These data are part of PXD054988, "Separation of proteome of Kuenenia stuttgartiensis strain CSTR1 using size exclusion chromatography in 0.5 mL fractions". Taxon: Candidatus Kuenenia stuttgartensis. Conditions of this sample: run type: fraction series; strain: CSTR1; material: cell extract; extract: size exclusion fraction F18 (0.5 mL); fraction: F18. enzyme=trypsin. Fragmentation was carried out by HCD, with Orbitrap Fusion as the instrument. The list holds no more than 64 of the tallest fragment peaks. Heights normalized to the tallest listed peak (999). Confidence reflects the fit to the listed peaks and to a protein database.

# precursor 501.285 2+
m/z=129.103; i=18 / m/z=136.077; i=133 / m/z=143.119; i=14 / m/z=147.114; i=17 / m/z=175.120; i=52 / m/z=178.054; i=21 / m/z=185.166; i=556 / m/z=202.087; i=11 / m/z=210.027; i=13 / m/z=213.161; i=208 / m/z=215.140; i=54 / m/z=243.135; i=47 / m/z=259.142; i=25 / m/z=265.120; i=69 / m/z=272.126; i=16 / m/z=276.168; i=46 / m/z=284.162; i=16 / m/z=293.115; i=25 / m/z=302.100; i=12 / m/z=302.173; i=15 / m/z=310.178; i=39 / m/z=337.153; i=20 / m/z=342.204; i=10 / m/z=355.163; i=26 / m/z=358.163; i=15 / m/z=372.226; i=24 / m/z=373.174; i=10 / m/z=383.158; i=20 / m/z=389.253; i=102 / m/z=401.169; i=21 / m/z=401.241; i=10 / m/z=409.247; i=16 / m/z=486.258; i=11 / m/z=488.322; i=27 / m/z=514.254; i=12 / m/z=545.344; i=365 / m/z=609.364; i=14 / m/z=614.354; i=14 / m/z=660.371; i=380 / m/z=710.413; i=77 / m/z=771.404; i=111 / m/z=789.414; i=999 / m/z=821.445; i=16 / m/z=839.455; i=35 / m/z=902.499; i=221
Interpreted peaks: 175.120 y1 +R | 276.168 y2 +T | 389.253 y3 +I | 488.322 y4 +V | 545.344 y5 +G | 660.371 y6 +D | 789.414 y7 +E | 902.499 y8 +L | 213.161 b2 +VL | 342.204 b3 +E | 514.254 b5 +DG | 259.142 y2-NH3 | 372.226 y3-NH3 | 771.404 y7-H2O | 185.166 a2 | 486.258 a5 | 215.140 internal IT | 243.135 internal LE | 272.126 internal DGV | 302.100 internal EDG | 358.163 internal LED | 401.169 internal EDGV
Peptide: VLEDGVITR - 99%
PTMs: none
Theoretical neutral mass: 1000.5553 Da
Intensity explained: 84%
From protein: Transcriptional regulatory protein ZraR (zraR, A0A6G7GXJ6)
Precursor neutral mass: 1000.555 Da
Order not fixed by the main ion series: none
Another precursor seems to contribute: YETSLVYK, charge 2, m/z 501.76; its peaks: 147.114 y1 | 293.115 b2 | 310.178 y2 | 409.247 y3 | 609.364 y5 | 710.413 y6 | 839.455 y7